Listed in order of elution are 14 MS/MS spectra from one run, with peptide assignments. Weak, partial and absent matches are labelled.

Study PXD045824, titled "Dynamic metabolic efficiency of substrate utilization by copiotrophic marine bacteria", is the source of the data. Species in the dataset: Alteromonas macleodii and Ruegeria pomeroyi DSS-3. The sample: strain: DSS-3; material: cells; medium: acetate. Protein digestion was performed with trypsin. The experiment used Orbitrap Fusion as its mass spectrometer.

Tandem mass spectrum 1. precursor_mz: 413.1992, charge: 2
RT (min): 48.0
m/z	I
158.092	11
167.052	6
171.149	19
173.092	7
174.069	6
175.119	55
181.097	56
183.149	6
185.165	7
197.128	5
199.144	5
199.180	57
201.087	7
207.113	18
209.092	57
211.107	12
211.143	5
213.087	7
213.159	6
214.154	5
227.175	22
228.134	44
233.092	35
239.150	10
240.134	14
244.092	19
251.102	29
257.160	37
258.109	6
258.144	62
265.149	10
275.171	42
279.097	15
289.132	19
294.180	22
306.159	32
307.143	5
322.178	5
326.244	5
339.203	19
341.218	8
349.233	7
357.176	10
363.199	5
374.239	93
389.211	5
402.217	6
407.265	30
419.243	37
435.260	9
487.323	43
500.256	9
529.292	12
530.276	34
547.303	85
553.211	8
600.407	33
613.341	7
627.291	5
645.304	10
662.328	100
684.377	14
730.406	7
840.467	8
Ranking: no reliable match
Several fragments fit a peptide of similar m/z: VVAEGVALHTSR (3+), giving y1 175.119, b2 199.144, y3 363.199, y4 500.256, y5 613.341, y6 684.377, y8 840.467

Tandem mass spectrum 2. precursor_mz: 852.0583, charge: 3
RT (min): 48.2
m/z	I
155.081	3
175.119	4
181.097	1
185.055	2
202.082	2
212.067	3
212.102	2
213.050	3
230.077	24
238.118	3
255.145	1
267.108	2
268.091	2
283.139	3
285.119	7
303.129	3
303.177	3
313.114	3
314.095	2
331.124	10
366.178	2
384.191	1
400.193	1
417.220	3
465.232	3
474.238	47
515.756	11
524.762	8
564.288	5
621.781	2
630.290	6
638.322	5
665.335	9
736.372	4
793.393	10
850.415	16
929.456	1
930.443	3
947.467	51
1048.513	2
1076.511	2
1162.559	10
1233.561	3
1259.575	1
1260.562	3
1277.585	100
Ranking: not identified

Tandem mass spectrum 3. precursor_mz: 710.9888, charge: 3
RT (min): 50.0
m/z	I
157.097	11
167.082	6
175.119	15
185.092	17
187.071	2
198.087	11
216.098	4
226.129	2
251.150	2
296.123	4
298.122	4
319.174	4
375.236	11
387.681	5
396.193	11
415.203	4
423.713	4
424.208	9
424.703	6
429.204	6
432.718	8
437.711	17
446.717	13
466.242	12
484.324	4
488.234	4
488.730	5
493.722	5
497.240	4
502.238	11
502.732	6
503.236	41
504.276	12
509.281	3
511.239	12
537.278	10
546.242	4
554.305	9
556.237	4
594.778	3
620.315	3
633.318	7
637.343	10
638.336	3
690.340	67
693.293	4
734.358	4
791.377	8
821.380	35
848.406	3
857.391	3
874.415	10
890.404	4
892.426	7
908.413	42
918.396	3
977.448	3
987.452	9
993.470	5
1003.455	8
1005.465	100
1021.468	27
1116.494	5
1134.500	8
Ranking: unknown

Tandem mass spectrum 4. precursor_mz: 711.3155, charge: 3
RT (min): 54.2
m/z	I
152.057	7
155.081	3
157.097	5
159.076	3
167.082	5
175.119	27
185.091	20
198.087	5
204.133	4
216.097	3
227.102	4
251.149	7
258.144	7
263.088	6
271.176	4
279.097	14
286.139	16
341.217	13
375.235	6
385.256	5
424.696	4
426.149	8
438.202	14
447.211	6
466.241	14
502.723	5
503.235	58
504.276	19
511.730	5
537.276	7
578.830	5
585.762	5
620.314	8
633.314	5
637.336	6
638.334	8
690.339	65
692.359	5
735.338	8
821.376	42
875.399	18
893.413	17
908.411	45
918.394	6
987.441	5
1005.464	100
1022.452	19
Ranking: no confident match

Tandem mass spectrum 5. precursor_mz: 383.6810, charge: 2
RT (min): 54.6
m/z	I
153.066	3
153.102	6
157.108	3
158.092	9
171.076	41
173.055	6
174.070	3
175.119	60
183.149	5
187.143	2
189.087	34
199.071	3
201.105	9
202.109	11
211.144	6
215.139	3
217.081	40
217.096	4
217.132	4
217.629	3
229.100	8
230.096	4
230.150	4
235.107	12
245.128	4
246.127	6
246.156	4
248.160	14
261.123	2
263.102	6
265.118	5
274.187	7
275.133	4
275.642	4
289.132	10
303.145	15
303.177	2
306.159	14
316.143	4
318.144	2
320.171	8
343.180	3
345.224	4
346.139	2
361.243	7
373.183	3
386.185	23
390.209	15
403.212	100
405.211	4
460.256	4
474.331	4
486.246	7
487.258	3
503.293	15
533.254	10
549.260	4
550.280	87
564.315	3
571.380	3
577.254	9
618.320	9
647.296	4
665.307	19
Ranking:
1. TM[Oxidation]TNGAR (0.30)
2. something unlisted (0.70)
Labelled peaks:
y1	175.119
y2	246.156
y3	303.177
y6	665.307
y1-H2O	157.108
y1-NH3	158.092
y6-H2O	647.296
Another precursor seems to contribute: YRPC[Carbamidomethyl]PLLTK (3+), giving y2 248.160, b2 320.171, y3 361.243, y4 474.331, y5 571.380, b4 577.254

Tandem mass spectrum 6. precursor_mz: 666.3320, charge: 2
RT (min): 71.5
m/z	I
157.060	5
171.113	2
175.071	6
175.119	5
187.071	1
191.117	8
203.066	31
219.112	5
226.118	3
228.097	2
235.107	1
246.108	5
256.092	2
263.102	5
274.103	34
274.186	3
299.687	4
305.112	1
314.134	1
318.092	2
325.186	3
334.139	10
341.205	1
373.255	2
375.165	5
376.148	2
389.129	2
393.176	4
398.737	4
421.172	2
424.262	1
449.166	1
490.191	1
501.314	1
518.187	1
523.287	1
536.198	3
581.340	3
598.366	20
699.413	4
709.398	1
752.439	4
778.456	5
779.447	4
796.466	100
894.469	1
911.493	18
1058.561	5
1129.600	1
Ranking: unidentified

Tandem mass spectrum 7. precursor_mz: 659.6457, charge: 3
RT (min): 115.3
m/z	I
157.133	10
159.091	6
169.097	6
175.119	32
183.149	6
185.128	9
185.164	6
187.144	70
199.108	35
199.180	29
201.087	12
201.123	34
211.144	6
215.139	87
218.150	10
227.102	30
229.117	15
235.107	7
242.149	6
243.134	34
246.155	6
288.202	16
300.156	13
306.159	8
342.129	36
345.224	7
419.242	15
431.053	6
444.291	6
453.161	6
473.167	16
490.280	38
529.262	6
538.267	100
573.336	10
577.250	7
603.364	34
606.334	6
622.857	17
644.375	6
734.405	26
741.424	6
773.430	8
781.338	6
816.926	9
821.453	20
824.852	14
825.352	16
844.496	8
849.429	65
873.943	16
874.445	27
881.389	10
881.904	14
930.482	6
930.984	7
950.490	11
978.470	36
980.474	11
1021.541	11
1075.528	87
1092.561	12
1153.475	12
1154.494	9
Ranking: none found

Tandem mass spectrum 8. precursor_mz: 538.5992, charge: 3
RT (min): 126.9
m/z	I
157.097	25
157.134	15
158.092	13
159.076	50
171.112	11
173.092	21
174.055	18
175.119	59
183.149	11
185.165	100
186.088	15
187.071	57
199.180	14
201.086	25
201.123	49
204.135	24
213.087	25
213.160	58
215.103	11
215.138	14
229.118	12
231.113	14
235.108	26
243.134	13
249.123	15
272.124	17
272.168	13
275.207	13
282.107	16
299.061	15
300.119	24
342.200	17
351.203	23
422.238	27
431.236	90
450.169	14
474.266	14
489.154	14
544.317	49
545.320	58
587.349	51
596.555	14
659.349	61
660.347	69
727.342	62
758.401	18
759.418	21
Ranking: unidentified

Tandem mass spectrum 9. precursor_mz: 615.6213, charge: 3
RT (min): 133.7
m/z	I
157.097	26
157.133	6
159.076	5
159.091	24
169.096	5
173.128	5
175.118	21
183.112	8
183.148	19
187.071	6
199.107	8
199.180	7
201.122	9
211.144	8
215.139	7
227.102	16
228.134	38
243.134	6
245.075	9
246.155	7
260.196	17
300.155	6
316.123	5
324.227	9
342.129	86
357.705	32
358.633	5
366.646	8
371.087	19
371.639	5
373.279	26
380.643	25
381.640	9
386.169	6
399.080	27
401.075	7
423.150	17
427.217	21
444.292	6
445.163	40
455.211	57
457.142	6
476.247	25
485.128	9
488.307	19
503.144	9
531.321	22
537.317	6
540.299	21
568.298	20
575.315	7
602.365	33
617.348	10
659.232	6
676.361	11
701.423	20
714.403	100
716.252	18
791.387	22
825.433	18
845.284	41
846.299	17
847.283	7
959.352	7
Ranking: none found

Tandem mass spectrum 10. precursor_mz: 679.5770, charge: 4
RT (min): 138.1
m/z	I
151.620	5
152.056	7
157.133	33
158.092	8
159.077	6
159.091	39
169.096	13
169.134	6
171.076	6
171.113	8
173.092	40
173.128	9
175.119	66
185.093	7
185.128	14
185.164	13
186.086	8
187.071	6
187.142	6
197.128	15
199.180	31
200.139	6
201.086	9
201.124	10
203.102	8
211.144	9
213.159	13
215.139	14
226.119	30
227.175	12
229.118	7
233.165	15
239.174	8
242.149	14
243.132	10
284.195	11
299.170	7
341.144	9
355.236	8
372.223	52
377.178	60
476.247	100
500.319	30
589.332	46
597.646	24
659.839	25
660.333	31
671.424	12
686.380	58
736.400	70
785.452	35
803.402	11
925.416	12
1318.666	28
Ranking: unknown

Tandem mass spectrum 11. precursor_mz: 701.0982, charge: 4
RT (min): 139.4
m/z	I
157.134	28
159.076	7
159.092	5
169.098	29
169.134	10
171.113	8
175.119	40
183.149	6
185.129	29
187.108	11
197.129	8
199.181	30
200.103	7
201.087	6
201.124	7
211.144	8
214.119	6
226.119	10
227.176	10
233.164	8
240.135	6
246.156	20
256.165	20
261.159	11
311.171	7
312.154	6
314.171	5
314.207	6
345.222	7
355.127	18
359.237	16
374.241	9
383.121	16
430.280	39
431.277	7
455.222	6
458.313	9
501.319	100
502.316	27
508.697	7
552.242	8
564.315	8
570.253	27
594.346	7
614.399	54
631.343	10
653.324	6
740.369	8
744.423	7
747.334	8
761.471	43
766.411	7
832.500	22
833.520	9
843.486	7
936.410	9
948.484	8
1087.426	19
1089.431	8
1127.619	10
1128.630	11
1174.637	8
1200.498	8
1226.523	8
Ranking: no confident match

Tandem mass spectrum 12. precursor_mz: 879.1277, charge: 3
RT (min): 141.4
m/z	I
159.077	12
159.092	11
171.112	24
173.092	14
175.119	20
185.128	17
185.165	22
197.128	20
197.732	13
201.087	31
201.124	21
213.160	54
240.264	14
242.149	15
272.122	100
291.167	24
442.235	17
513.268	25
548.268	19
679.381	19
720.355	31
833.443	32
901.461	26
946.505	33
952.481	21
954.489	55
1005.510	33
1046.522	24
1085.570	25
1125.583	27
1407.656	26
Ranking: unidentified

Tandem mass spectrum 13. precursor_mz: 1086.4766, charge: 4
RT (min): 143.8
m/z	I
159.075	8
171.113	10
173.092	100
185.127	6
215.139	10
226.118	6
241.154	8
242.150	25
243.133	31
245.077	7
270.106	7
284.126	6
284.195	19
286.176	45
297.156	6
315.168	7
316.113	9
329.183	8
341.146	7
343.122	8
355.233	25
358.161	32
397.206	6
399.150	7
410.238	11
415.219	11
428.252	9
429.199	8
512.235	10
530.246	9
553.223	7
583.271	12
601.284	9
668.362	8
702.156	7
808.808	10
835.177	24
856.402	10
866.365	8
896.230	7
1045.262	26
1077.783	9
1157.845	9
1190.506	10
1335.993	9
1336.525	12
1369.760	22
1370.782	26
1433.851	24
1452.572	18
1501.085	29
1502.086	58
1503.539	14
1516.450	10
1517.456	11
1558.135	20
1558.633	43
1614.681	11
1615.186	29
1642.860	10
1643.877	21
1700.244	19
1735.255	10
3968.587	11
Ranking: none found

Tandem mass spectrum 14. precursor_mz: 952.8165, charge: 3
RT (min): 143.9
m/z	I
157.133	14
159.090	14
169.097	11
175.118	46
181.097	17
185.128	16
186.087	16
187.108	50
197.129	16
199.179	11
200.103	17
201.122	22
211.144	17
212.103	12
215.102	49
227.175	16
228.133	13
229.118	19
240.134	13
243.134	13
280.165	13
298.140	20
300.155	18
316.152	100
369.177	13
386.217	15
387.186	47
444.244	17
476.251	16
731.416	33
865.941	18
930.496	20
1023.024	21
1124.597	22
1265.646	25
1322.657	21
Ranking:
1. DVINEELEALWAGDKTAAQALAAATER (0.60)
2. something unlisted (0.40)
Labelled peaks:
y1	175.118
y9	930.496
y17 2+	865.941
b2	215.102
a2	187.108
W immonium	159.090